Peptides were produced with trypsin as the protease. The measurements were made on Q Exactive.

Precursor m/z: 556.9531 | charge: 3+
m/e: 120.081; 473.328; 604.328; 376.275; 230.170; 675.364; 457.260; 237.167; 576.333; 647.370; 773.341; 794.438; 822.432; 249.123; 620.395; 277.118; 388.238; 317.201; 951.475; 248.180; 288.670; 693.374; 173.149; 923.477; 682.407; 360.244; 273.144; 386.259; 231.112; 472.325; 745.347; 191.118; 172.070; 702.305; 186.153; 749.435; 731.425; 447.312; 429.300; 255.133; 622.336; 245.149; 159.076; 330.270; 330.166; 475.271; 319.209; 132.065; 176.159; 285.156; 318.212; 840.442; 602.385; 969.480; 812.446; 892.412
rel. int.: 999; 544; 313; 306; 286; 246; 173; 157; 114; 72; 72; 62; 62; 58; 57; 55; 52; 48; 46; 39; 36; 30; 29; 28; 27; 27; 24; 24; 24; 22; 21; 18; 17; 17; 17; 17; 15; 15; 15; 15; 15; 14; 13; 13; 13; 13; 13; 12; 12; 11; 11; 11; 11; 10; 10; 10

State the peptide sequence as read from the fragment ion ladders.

A neutral mass of 1667.837 Da follows from the precursor at m/z 556.9531 with charge 3+.

Beginning at water plus a proton (19.018), read the y ions from the C-terminus:
y1 376.275: +357.257 = K(+229.16)
y2 473.328: +97.053 = P
y3 620.395: +147.067 = F
y4 749.435: +129.040 = E
Final y -> MH+: 919.41 = a gap, not read here

b ladder, read from the N-terminal end, beginning with a proton (1.007):
b1 317.201: +316.194 = S with the terminal +229.16
b2 388.238: +71.037 = A
b? 702.305: +314.067 = a gap, not read here
b? 773.341: +71.036 = A

The complement of y 749.435 lies 147.08 from b 773.341: F

Combined: [+229.1629]-SA[314.067 Da]AFEFPK[+229.1629]. These steps give only the mass of each gap.

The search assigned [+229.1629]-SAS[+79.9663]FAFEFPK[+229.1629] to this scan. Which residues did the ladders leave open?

314.067: S[+79.9663]F, 314.067 by calculation
The peptide's calculated mass is 1667.837 Da.

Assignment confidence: 0.99
Assigned peaks: y1 (376.275); y2 (473.328); y2++ (237.167); y3 (620.395); y4 (749.435); b1 (317.201); b2 (388.238); b4 (702.305); b5 (773.341); y3-H2O (602.385); y4-H2O (731.425); y6-H2O++ (475.271); b3-H3PO4 (457.260); b4-H3PO4 (604.328); b5-H3PO4 (675.364); b6-H3PO4 (822.432); b7-H3PO4 (951.475); a2 (360.244); a5 (745.347); internal FE-CO (249.123); internal FE (277.118); Imm-F (120.081); tag ion (230.170)